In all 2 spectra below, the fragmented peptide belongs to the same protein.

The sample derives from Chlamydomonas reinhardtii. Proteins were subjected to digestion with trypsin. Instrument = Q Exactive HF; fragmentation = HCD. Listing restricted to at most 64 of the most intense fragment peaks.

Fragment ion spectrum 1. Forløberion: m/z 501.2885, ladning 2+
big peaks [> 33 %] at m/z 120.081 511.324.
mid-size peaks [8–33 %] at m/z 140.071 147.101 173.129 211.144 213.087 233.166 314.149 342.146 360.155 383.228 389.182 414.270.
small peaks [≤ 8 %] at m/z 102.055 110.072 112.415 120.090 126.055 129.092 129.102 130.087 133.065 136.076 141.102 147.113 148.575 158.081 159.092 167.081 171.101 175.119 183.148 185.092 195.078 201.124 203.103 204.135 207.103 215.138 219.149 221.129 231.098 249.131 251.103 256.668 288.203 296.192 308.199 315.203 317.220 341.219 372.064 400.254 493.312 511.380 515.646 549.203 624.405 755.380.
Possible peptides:
- ETFLPPLGK | very high, 99%
Fragment annotation: y(1) 147.11 | y(2) 204.14 | y(3) 317.22 | y(4) 414.27 | y(5) 511.32 | y(6) 624.41 | b(2) 231.10 | y(1)-H2O 129.10 | y(1)-NH3 130.09 | b(2)-H2O 213.09 | b(3)-H2O 360.16 | a(1) 102.06 | a(2) 203.10 | internal LP-CO 183.15 | internal LP 211.14 | internal LPP 308.20 | imm(F) 120.08

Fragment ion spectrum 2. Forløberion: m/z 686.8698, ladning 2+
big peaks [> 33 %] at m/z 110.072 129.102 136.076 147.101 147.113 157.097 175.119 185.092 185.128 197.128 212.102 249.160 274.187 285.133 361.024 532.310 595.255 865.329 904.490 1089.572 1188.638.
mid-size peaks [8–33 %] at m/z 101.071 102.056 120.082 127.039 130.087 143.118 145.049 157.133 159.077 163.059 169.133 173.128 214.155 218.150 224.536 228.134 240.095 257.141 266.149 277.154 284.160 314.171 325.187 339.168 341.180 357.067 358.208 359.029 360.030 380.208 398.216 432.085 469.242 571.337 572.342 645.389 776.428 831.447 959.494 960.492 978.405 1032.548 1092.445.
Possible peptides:
- SPVGQGAMLGSQLK | very high, 99%
Fragment annotation: y(1) 147.11 | y(5) 532.31 | y(6) 645.39 | y(7) 776.43 | y(9) 904.49 | y(10) 1032.55 | y(11) 1089.57 | y(12) 1188.64 | b(2) 185.09 | b(3) 284.16 | b(4) 341.18 | b(5) 469.24 | y(1)-H2O 129.10 | y(1)-NH3 130.09 | y(7)-NH3^2 380.21 | b(3)-H2O 266.15 | a(2) 157.10 | imm(Q) 101.07

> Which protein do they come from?
Uncharacterized protein (CHLRE_12g489250v5, A0A2K3D268).